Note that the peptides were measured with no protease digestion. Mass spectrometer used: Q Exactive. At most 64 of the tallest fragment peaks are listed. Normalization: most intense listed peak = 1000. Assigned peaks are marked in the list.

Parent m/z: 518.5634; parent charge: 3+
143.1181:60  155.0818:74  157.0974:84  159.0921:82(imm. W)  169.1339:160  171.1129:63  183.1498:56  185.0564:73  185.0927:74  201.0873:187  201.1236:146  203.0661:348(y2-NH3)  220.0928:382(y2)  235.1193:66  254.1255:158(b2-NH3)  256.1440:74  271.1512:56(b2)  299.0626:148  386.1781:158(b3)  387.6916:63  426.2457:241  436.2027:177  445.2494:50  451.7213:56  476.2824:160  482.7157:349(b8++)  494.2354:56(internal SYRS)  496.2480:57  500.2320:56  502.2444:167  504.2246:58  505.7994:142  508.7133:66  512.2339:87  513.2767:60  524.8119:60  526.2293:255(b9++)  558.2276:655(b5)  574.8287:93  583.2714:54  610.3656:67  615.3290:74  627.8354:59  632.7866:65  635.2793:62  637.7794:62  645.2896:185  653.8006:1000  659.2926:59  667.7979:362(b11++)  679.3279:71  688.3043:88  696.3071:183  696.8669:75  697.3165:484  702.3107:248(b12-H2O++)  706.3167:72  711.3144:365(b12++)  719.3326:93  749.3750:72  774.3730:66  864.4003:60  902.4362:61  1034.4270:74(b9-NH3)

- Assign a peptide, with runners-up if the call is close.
  1. NRDGDSYRSPWSN, 99%

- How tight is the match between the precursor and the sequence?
  By calculation the m/z is 518.5624, which means an error of +1.9 ppm.

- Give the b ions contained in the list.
  b2, b3, b5, b8, b9, b11 and b12.

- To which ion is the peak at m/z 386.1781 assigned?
  The ion b3 gives the peak at m/z 386.1781; it corresponds to the first 3 residues (NRD), charge 1+.